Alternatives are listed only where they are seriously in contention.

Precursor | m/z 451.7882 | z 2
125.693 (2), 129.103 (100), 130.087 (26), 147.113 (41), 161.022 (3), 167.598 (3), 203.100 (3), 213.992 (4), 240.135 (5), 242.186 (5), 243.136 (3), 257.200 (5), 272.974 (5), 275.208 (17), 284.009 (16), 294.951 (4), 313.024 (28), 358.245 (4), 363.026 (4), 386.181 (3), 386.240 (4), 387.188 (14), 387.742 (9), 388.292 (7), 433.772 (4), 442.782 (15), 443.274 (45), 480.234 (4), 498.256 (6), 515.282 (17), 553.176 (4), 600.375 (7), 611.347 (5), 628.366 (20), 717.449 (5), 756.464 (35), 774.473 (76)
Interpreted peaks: 129.10 -> y1-H2O, 774.47 -> y7, 443.27 -> precursor-NH3^2+, 147.11 -> y1, 756.46 -> b7, 130.09 -> y1-NH3, 628.37 -> b6, 275.21 -> y2, 515.28 -> b5, 442.78 -> precursor-H2O^2+, 387.19 -> GSIE internal, 387.74 -> y7^2+, 600.38 -> a6, 388.29 -> y3, 498.26 -> b5-NH3, 242.19 -> IK internal, 717.45 -> y6, 257.20 -> y2-H2O, 611.35 -> b6-NH3, 386.24 -> b4, 358.25 -> a4, 243.14 -> IE internal
Likeliest peptide: KGSIEIKK [99%]
Chemical formula: C40H75N11O12 | Calculated monoisotopic mass: 901.5597 Da | Mass error: +2.4 ppm | Backbone bonds with an ion: 6 of 7 | Source protein: Cytoplasmic tyrosine-protein kinase BMX (BMX, P51813) | Order not fixed by the main ion series: S3-I4

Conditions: The sample derives from Homo sapiens. Peptides were produced with trypsin as the protease. The spectra were recorded with HCD fragmentation.